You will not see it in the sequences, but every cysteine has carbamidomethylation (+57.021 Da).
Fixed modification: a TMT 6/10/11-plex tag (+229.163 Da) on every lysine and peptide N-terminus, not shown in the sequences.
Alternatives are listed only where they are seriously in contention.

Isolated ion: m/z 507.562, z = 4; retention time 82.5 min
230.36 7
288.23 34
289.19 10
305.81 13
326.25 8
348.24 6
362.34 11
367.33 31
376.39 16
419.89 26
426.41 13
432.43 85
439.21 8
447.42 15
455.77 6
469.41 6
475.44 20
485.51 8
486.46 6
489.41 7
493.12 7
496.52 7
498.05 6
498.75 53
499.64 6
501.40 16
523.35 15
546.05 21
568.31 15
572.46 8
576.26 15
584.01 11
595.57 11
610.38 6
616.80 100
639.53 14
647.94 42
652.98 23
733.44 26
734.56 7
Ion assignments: 376.39 (y1 +K), 523.35 (y2 +F), 733.44 (y4 +PI), 546.05 (y5^2+ +K), 595.57 (y6^2+ +V), 652.98 (y7^2+ +D), 367.33 (b1 +H), 610.38 (b3 +EN), 305.81 (b3^2+), 362.34 (b4^2+ +I), 419.89 (b5^2+ +D), 469.41 (b6^2+ +V), 647.94 (b7^2+ +K), 432.43 (b7^3+), 734.56 (y4 M+1)
Matches: {"HENIDVKPIFK": "firm"}
Modified residues: only the fixed ones
Formula: C86[13C]12H158N19[15N]3O23
Calculated mass: 2026.2184 Da
Intensity explained: 46%
Backbone bonds with an ion: 8 of 10
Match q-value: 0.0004
Order taken from the database: E2-N3, P8-I9

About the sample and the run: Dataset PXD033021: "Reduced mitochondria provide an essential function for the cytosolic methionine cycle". Sample source (organism): Paratrimastix pyriformis. The sample: material: cells; tmt channels: differential centrifugation subcellular fractions (LOPIT). Protein cleavage by trypsin. The spectra come from Orbitrap Fusion, and fragmentation was by CID. Expect fragment mass errors of up to 0.5 m/z.